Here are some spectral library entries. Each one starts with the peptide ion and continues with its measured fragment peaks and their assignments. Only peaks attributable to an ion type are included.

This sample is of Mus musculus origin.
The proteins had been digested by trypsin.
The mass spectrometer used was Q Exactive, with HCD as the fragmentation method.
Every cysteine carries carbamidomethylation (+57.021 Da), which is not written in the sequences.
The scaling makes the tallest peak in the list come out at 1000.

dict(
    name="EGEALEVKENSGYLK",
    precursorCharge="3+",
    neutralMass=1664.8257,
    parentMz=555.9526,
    msms=[(129.103,789,"y1-H2O"),(130.086,129,"y1-NH3"),(136.076,321,"Y immonium"),(147.113,344,"y1"),(157.134,94,"AL-CO internal"),(169.061,369,"b2-H2O"),(185.129,92,"AL internal"),(187.072,93,"b2"),(201.087,227,"EA internal"),(202.083,47,"NS internal"),(215.139,63,"LE-CO internal"),(243.133,110,"LE internal"),(260.197,320,"y2"),(298.104,1000,"b3-H2O"),(314.172,73,"EAL internal"),(369.140,501,"b4-H2O"),(461.237,103,"y8-NH3++"),(469.752,418,"y8++"),(519.286,425,"y9++"),(567.316,122,"y5"),(574.803,742,"y10-H2O++"),(583.810,372,"y10++"),(640.347,376,"y11++"),(675.861,142,"y12++"),(681.357,290,"y6"),(792.384,133,"y7-H2O"),(810.398,427,"y7"),(938.500,394,"y8"),(1037.574,246,"y9")]
)
Probability correct: 0.99

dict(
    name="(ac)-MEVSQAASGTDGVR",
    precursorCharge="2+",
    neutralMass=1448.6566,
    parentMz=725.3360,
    msms=[(101.072,36,"Q immonium"),(102.055,196,"E immonium"),(146.064,135,"a1"),(169.098,85,"VS-H2O internal"),(174.059,385,"b1"),(175.119,185,"y1"),(187.108,1000,"VS internal"),(216.098,45,"SQ internal"),(287.135,35,"SQA internal"),(303.101,704,"b2"),(331.207,267,"y3"),(374.174,112,"a3"),(402.171,343,"b3"),(471.190,96,"b4-H2O"),(489.203,118,"b4"),(604.307,270,"y6"),(688.295,236,"b6"),(691.337,453,"y7"),(762.374,621,"y8"),(833.411,443,"y9"),(961.478,179,"y10"),(1048.502,531,"y11")]
)
Probability correct: 0.99

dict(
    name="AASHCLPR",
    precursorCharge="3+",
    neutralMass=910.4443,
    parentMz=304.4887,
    msms=[(70.066,336,"P immonium"),(86.097,149,"L/I immonium"),(110.072,953,"H immonium"),(112.088,63,"R-NH3 immonium"),(115.087,572,"a2"),(131.082,75,"AS-CO internal"),(133.044,39,"C(cam) immonium"),(143.082,154,"b2"),(157.109,37,"y1-H2O"),(158.093,44,"y1-NH3"),(159.077,58,"AS internal"),(175.119,242,"y1"),(197.104,131,"SH-CO internal"),(207.088,82,"SH-H2O internal"),(225.099,474,"SH internal"),(255.146,239,"y2-NH3"),(272.172,348,"y2"),(278.126,77,"ASH-H2O internal"),(296.136,86,"ASH internal"),(298.098,72,"HC internal"),(341.677,787,"y5++"),(376.188,60,"y6-H2O++"),(385.131,57,"SHC internal"),(385.193,354,"y6++"),(385.256,235,"y3"),(411.707,44,"y7-H2O++"),(420.712,178,"y7++"),(456.169,30,"ASHC internal"),(545.288,1000,"y4"),(682.347,105,"y5")]
)
Probability correct: 0.99